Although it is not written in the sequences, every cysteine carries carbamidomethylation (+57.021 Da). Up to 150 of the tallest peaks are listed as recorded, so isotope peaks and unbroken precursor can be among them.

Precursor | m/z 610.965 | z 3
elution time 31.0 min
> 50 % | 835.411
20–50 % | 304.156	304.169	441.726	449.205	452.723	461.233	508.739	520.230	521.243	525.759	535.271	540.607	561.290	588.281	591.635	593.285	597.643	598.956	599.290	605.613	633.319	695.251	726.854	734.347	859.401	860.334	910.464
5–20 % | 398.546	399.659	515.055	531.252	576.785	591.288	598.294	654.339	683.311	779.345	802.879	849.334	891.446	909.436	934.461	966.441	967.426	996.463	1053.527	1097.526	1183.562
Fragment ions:
y2+: 304.156
y4+: 520.230
y5+: 633.319
y7+: 835.411
y15++: 859.401
b8+: 909.436
b9+: 996.463
b10+: 1097.526
y8-H2O++: 452.723
b7-NH3+: 779.345
b8-H2O+: 891.446
Best candidate: LNDTHQSLSTTITDER
Conf.: low
Not ruled out: INDTHQSLSTTITDER (low)
The I/L forms fit the peaks equally well.
Observed mass: 1829.873 Da

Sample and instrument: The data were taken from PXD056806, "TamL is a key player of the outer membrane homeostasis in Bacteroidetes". Sample organism: Flavobacterium johnsoniae. Experimental condition: medium: CYE medium. The enzyme used for digestion was trypsin. Recorded on timsTOF Pro.